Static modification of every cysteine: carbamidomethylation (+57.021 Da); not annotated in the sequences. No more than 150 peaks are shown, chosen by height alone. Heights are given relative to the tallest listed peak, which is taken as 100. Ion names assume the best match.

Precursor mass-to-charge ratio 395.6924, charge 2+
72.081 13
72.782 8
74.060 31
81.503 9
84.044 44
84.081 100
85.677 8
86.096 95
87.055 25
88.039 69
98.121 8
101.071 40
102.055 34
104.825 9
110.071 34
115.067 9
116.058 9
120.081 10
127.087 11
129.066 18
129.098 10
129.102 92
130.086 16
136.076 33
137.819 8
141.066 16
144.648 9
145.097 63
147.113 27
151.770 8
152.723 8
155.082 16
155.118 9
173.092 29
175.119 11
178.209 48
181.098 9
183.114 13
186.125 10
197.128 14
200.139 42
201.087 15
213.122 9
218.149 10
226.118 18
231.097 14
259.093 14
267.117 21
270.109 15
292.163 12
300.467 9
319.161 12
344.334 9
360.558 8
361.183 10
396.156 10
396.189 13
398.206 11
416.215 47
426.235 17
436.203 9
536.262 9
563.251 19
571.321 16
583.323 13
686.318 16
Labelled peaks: 147.113 [y1 +K] | 319.161 [y3 +GD] | 416.215 [y4 +P] | 563.251 [y5 +M[+15.9949]] | 129.102 [y1-H2O] | 130.086 [y1-NH3] | 398.206 [y4-H2O] | 87.055 [a1] | 200.139 [a2] | 270.109 [internal-PGD] | 84.081 [K-NH3 immonium] | 86.096 [L/I immonium] | 88.039 [D immonium]
Top hit: NLM[+15.9949]PGDK
Reliability: 99%
Other possibilities: none found
Modified residues: oxidation on M3
Error: +1.5 ppm
Explained intensity: 40%
Measured neutral mass: 789.370 Da
Order taken from the database: N1-L2, G5-D6

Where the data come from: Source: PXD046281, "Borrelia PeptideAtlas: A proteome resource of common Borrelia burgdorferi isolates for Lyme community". The sample analysed here came from Borreliella burgdorferi.